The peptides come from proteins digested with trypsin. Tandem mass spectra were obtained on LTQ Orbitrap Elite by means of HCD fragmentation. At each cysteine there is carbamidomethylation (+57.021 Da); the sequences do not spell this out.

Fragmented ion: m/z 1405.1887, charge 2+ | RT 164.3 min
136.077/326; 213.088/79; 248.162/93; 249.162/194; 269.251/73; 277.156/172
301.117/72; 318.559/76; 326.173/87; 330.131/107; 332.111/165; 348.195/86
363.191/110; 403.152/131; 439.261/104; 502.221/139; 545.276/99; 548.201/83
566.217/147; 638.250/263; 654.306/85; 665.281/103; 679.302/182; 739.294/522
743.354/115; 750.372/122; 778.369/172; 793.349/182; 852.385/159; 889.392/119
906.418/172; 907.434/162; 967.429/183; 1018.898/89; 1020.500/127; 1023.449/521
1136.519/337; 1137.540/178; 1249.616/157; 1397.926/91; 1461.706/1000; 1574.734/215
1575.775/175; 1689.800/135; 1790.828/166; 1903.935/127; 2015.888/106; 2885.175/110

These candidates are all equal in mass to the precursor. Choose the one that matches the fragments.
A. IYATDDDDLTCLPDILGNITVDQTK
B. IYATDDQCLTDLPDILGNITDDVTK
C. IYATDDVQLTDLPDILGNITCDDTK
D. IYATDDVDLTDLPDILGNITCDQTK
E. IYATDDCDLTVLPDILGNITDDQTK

C, sequence IYATDDVQLTDLPDILGNITCDDTK. Per candidate, the matched b and y ions number 4 for A, 4 for B, 17 for C, 5 for D and 4 for E.

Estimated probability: 0.99
Assignments:
  136.077 imm(Y)
  213.088 int PD
  248.162 y2
  249.162 a2
  277.156 b2
  326.173 int DLP
  330.131 int DDV
  332.111 int TDD
  348.195 b3
  363.191 y3
  439.261 int LPDI
  638.250 y5
  679.302 b6
  739.294 y6
  750.372 a7
  778.369 b7
  852.385 y7
  889.392 b8-NH3
  906.418 b8
  1023.449 y9
  1136.519 y10
  1249.616 y11
  1461.706 y13
  1689.800 y15
  1790.828 y16
  1903.935 y17